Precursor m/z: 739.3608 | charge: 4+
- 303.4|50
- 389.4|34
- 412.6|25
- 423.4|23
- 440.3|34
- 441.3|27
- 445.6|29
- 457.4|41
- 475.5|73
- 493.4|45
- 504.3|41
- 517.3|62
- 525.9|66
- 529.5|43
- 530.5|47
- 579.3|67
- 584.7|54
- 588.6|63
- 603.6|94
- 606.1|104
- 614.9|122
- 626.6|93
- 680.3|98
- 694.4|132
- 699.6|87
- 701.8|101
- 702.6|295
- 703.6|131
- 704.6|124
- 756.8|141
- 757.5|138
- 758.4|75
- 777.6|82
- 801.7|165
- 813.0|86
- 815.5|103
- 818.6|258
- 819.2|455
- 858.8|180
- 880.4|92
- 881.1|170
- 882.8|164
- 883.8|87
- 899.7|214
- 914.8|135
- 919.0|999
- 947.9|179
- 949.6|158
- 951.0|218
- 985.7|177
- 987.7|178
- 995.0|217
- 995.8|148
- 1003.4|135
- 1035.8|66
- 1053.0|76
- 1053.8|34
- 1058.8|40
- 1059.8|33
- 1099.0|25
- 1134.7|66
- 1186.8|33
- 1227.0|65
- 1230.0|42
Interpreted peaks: 303.4 y2, 694.4 y5, 949.6 y8, 882.8 y15²⁺, 626.6 y16³⁺, 756.8 y19³⁺, 1227.0 y20²⁺, 818.6 y20³⁺, 899.7 y22³⁺
Call: NSGGWWYVQIGEKE[Carbamidomethyl]GWAPASYIDKR
Confidence: speculative
Lower-ranked matches: NSGGWWYVQIGE[Carbamidomethyl]KEGWAPASYIDKR [speculative]; NSGGWWYVQIGEK[Carbamidomethyl]EGWAPASYIDKR [speculative]; [Carbamidomethyl]-NSGGWWYVQIGEKEGWAPASYIDKR [speculative]
Observed mass: 2953.414 Da

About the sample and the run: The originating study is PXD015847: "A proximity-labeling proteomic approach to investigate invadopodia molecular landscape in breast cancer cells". Sample organism: Homo sapiens. The protease used was trypsin. The spectra were recorded on LTQ Orbitrap Velos. Expect fragment mass errors of up to 0.5 m/z.